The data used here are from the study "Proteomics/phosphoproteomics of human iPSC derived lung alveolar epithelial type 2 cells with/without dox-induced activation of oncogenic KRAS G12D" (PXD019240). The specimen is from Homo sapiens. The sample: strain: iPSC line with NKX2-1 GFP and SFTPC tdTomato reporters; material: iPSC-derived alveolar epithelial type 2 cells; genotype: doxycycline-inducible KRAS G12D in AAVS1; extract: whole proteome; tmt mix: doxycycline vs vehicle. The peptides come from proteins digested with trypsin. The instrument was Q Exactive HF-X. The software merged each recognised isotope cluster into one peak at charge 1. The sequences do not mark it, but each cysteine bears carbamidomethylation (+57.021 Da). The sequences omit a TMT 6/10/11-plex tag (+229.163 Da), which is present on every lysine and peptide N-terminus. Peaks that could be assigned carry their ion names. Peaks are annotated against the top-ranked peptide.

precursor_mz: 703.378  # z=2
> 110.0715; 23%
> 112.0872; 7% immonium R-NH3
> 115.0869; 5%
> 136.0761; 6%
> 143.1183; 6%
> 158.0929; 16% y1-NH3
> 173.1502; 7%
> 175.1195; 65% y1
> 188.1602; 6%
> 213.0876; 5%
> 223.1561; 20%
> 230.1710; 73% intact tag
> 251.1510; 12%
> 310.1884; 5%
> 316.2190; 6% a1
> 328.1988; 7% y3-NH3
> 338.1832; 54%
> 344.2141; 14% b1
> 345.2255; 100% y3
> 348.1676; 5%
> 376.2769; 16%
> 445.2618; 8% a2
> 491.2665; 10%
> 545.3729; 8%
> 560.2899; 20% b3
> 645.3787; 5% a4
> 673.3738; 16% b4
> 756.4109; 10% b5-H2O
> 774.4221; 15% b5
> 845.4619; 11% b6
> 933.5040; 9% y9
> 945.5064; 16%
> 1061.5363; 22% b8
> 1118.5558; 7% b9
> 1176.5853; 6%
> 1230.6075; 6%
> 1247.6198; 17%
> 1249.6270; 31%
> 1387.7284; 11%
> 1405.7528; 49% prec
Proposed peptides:
1. NESLTATDGLR: 99%
Molecular formula: C55[13C]4H101N16[15N]O22
Monoisotopic mass: 1404.7412 Da
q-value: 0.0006
Source protein: SH3 and PX domain-containing protein 2A (SH3PXD2A, Q5TCZ1)
Residues: 1000-1010
Observed mass: 1404.741 Da
Order taken from the database: T7-D8